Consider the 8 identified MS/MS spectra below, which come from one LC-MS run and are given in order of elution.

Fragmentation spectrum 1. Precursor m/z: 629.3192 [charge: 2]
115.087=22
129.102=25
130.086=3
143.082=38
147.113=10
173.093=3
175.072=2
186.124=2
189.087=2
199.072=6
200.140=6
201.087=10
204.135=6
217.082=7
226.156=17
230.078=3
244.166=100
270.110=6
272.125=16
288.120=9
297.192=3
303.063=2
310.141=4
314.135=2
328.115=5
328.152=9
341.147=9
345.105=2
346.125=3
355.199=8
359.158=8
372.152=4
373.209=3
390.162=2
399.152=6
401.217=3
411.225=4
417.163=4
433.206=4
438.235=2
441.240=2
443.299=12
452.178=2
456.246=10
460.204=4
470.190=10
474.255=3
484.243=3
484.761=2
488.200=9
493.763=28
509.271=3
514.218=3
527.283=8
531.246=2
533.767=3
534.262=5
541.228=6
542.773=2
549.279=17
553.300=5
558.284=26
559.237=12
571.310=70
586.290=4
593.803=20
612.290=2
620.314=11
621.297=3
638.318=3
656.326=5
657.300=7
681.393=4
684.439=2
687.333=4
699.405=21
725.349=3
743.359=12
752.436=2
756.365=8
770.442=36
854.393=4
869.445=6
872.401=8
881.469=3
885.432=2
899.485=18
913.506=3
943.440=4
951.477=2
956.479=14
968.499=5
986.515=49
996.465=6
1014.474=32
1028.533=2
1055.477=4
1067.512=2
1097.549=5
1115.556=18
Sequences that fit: {"AAESEAKPTEPK": "99%"}
What each peak is:
mz,ion
115.087,a2
129.102,y1-H2O
130.086,y1-NH3
143.082,b2
147.113,y1
173.093,int(AE-CO)
189.087,int(ES-CO)
199.072,int(ES-H2O)
200.140,int(AK)
201.087,int(AE)
217.082,int(ES)
226.156,y2-H2O
244.166,y2
270.110,int(AES-H2O)
272.125,b3
288.120,int(AES)
297.192,int(AKP)
310.141,int(PTE-H2O)
328.115,int(ESE-H2O)
328.152,int(PTE)
341.147,b4-H2O
346.125,int(ESE)
355.199,y3-H2O
359.158,b4
373.209,y3
417.163,int(AESE)
441.240,y8-H2O²⁺
456.246,y4-H2O
460.204,a5
470.190,b5-H2O
474.255,y4
484.761,y9-H2O²⁺
488.200,b5
493.763,y9²⁺
531.246,a6
541.228,b6-H2O
549.279,y10-H2O²⁺
553.300,y5-H2O
558.284,y10²⁺
559.237,b6
571.310,y5
593.803,y11²⁺
620.314,precursor-H2O²⁺
681.393,y6-H2O
687.333,b7
699.405,y6
752.436,y7-H2O
770.442,y7
881.469,y8-H2O
885.432,b9
899.485,y8
968.499,y9-H2O
986.515,y9
996.465,b10-H2O
1014.474,b10
1097.549,y10-H2O
1115.556,y10

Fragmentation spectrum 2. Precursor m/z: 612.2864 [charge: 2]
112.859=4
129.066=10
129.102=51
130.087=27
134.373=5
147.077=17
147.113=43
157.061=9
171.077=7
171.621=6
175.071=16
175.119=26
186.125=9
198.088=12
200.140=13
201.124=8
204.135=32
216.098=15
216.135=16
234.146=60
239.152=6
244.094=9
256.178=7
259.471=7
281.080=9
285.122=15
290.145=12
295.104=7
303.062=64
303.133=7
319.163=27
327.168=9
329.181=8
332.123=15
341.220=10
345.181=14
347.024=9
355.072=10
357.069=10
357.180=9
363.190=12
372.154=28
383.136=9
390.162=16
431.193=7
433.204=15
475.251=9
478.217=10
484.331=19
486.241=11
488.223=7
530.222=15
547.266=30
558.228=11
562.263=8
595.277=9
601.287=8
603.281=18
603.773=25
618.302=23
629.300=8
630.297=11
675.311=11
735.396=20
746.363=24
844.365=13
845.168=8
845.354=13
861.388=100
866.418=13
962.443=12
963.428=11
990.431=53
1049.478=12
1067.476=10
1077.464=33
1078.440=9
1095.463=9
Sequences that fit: {"RFNEAQDESK": "99%"}
What each peak is:
mz,ion
129.102,y1-H2O
130.087,y1-NH3
147.113,y1
216.098,int(NE-CO)
216.135,y2-H2O
234.146,y2
244.094,int(NE)
345.181,y3-H2O
363.190,y3
431.193,b7²⁺
478.217,y4
547.266,b4
603.281,precursor-H2O²⁺
603.773,precursor-NH3²⁺
618.302,b5
746.363,b6
844.365,b7-NH3
861.388,b7
962.443,a8
990.431,b8
1067.476,y9
1077.464,b9

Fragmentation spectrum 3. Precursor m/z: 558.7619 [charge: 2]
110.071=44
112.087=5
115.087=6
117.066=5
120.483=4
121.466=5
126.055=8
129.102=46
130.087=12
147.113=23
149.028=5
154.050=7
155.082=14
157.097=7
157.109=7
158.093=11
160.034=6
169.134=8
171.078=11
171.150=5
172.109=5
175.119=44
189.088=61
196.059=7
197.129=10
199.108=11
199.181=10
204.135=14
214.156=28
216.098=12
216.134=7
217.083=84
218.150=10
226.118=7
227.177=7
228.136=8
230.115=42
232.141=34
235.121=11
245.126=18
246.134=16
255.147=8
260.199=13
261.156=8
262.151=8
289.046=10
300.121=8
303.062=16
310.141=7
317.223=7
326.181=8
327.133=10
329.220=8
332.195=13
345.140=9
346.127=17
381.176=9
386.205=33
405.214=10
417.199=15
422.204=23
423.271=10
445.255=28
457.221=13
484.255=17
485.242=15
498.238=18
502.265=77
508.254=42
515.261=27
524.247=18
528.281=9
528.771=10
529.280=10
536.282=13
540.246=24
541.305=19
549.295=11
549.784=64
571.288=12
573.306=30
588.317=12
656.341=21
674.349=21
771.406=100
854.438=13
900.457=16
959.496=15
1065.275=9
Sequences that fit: {"SEEPTAPSGNK": "99%"}
What each peak is:
mz,ion
129.102,y1-H2O
130.087,y1-NH3
147.113,y1
189.088,a2
217.083,b2
261.156,y2
346.127,b3
386.205,y8²⁺
405.214,y4
484.255,y5-H2O
485.242,y5-NH3
502.265,y5
573.306,y6
656.341,y7-H2O
674.349,y7
771.406,y8
900.457,y9

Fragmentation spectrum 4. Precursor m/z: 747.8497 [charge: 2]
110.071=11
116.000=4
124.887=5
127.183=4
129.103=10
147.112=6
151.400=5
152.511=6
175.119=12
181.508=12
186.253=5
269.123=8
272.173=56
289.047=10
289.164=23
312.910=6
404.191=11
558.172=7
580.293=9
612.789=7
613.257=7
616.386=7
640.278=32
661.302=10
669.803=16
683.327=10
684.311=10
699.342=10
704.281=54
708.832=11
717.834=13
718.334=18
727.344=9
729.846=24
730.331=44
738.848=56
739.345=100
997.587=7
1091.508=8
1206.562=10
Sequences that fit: {"ERYEELRDDNR": "90%"}
What each peak is:
mz,ion
175.119,y1
269.123,b2-NH3
289.164,y2
404.191,y3
683.327,y10²⁺
738.848,precursor-H2O²⁺
739.345,precursor-NH3²⁺
1091.508,b8
1206.562,b9

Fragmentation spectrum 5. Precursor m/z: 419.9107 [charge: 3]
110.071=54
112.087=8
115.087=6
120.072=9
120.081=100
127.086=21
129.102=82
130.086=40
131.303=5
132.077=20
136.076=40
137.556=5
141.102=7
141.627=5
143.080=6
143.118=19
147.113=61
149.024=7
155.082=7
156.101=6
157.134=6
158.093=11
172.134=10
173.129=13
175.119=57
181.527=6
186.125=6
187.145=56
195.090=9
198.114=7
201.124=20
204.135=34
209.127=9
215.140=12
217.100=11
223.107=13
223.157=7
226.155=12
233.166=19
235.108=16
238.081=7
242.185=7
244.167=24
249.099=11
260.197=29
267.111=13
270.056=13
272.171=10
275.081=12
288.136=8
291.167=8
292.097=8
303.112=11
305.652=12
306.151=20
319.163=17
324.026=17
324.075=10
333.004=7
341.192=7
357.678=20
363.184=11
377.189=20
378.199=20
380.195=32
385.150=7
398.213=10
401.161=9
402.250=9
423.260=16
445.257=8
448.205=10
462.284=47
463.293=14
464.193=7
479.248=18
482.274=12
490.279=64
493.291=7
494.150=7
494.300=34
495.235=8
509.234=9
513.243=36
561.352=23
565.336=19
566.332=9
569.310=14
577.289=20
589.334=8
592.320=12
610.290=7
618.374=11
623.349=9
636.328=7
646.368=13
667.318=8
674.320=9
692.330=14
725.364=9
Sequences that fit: {"KPQQLAITSSGK": "90%"}
What each peak is:
mz,ion
129.102,y1-H2O
130.086,y1-NH3
147.113,y1
186.125,y2-H2O
204.135,y2
209.127,b2-NH3
226.155,b2
291.167,y3
378.199,y4
479.248,y5
482.274,b4

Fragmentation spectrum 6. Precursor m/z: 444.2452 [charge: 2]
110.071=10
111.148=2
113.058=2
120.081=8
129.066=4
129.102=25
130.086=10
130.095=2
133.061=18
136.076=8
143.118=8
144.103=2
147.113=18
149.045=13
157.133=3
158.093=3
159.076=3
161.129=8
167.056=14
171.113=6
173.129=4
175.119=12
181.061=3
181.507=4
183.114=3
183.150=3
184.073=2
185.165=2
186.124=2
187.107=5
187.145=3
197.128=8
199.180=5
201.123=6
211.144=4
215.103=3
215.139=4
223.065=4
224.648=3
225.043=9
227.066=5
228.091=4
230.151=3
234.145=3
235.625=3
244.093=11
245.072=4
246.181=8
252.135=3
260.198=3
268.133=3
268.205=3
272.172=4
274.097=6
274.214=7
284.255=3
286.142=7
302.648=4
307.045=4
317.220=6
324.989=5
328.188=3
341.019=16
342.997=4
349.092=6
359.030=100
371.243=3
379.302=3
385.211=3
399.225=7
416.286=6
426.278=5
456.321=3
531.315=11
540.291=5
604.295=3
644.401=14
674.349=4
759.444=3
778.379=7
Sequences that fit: {"DQIDVAVK": "99%"}
What each peak is:
mz,ion
129.102,y1-H2O
130.086,y1-NH3
147.113,y1
227.066,b2-NH3
244.093,b2
246.181,y2
317.220,y3
416.286,y4
531.315,y5
644.401,y6

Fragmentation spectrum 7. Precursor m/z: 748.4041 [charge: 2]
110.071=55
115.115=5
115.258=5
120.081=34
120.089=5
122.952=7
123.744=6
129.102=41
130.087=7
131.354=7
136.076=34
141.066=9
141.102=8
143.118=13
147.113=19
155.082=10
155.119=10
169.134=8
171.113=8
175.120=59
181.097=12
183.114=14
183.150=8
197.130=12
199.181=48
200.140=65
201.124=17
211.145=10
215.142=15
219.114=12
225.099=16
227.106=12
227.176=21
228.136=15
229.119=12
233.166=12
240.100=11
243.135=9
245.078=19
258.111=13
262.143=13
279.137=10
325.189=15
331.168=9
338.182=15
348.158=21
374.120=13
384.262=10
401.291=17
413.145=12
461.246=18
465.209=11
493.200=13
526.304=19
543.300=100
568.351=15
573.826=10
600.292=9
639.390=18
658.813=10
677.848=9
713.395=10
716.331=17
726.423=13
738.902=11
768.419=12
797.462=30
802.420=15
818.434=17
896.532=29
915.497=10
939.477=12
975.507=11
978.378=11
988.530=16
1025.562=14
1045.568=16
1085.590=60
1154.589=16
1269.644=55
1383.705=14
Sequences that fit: {"ILDEEVASLHLEK": "99%"}
What each peak is:
mz,ion
110.071,imm H
129.102,y1-H2O
130.087,y1-NH3
147.113,y1
199.181,a2
227.176,b2
338.182,int(SLH)
374.120,int(DEE)
526.304,y4
600.292,b5
639.390,y5
726.423,y6
797.462,y7
896.532,y8
1025.562,y9
1154.589,y10
1269.644,y11

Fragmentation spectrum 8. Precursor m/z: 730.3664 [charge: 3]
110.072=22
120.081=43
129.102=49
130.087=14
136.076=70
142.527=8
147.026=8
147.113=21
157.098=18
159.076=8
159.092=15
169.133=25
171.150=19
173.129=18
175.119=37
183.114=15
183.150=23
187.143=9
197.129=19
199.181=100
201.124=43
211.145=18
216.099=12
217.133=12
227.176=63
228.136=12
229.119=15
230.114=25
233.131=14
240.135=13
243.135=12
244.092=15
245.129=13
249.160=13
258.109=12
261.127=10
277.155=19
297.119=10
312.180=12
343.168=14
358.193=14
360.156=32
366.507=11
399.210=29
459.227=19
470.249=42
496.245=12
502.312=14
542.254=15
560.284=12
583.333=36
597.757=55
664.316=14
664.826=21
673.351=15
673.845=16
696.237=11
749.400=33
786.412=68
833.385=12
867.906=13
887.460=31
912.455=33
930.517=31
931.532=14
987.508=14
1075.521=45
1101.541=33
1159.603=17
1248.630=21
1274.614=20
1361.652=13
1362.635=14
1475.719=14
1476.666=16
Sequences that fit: {"LIVESATNSDNDSIFLASHR": "99%"}
What each peak is:
mz,ion
110.072,imm H
120.081,imm F
175.119,y1
199.181,a2
227.176,b2
312.180,y2
399.210,y3
470.249,y4
583.333,y5
867.906,y16²⁺
930.517,y8
1159.603,y10
1274.614,y11
1361.652,y12

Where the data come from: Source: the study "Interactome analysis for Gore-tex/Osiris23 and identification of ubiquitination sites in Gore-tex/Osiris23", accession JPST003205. The sample under study is from Drosophila melanogaster. S2 cells transfected with HA- or Flag-tagged Gox; RIPA lysis; immunoprecipitation with antibody magnetic beads; digestion; nanoLC C18 with LTQ-Orbitrap Velos Pro (CID, experiment 1) or Orbitrap Eclipse with Aurora column (HCD, experiments 2-3), data-dependent. Experimental condition: strain: Schneider 2 (S2) cells; material: cultured cells; medium: Sf-900II serum-free medium. The protease here was trypsin.